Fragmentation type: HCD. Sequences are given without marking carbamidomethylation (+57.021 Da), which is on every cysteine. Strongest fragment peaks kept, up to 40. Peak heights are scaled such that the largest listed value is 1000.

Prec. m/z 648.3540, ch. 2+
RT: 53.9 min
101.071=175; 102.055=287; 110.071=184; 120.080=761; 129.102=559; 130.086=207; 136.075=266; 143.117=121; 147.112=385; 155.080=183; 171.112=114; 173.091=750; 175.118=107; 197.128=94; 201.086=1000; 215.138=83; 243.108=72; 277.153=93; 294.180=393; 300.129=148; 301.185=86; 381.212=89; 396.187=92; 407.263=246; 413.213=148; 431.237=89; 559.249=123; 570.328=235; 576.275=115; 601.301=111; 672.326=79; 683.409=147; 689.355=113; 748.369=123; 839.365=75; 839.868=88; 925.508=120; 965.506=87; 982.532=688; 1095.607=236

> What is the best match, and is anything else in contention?
#1 AEIGNQLYLFK (0.99)

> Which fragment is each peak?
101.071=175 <imm Q>; 102.055=287 <imm E>; 110.071=184 <none>; 120.080=761 <imm F>; 129.102=559 <y1-H2O>; 130.086=207 <y1-NH3>; 136.075=266 <imm Y>; 143.117=121 <IG-CO internal>; 147.112=385 <y1>; 155.080=183 <none>; 171.112=114 <IG internal>; 173.091=750 <a2>; 175.118=107 <none>; 197.128=94 <none>; 201.086=1000 <b2>; 215.138=83 <none>; 243.108=72 <NQ internal>; 277.153=93 <y2-NH3>; 294.180=393 <y2>; 300.129=148 <GNQ internal>; 301.185=86 <none>; 381.212=89 <none>; 396.187=92 <none>; 407.263=246 <y3>; 413.213=148 <IGNQ internal>; 431.237=89 <none>; 559.249=123 <none>; 570.328=235 <y4>; 576.275=115 <none>; 601.301=111 <none>; 672.326=79 <none>; 683.409=147 <y5>; 689.355=113 <none>; 748.369=123 <none>; 839.365=75 <none>; 839.868=88 <none>; 925.508=120 <y7>; 965.506=87 <y8-NH3>; 982.532=688 <y8>; 1095.607=236 <y9>

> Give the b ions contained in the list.
b2.

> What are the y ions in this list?
y1, y2, y3, y4, y5, y7, y8 and y9.

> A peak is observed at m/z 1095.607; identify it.
m/z 1095.607 is labelled y9, which refers to the last 9 residues (IGNQLYLFK), charge 1+.

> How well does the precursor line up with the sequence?
Theory gives m/z 648.3533; the error is then +1.0 ppm.